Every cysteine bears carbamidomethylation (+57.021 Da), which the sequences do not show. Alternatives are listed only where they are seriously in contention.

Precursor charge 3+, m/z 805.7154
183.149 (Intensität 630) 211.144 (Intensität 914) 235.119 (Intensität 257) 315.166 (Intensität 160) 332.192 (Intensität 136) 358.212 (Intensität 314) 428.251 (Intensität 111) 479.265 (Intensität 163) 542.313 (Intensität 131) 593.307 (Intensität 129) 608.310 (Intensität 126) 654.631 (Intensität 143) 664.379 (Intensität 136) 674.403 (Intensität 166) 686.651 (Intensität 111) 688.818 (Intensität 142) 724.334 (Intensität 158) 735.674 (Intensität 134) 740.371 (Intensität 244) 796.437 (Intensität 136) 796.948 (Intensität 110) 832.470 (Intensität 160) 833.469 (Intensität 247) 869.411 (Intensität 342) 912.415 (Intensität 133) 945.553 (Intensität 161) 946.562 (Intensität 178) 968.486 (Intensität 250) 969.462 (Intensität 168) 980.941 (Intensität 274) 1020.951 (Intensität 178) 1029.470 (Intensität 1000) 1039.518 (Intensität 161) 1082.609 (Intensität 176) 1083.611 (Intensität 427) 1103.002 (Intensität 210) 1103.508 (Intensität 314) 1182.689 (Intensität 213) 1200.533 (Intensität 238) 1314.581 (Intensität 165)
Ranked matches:
1) PLFPHVLCHN[Deamidated]CAVEFNFGQK, probability 90%
Modifications: deamidation on N10; Calculated mass: 2414.1300 Da; Error: -2.3 ppm; Share of listed intensity explained: 68%; Bonds covered: 12 of 19; Source protein: Heterogeneous nuclear ribonucleoprotein U (HNRNPU, Q00839); Protein's organism: Homo sapiens; Order not shown by the fragments: P1-L2, V6-H9, N10-C11, G18-K20
Assigned peaks: y3 +GQK = 332.192, y4 +F = 479.265, y5 +N = 593.307, y6 +F = 740.371, y7 +E = 869.411, y8 +V = 968.486, y9 +A = 1039.518, y11 +N[Deamidated]C = 1314.581, y15 2+ = 912.415, y16 2+ +H = 980.941, y17 2+ +P = 1029.470, y17 3+ = 686.651, y18 2+ +F = 1103.002, y18 3+ = 735.674, b2 +PL = 211.144, b3 +F = 358.212, b11 2+ = 688.818, b12 2+ +A = 724.334, y3-NH3 = 315.166, y17-NH3 2+ = 1020.951, a2 = 183.149, int. PH = 235.119, y18 2+ isotope = 1103.508

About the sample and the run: The specimen is from Homo sapiens. Experimental condition: run type: fraction series; material: cell lysate tryptic digest; method: 2D SCX-RP UHPLC-MS/MS, long gradients; fraction: SCX 500 mM salt step. Enzymatic digestion was performed using trypsin. How were the ions fragmented? By HCD.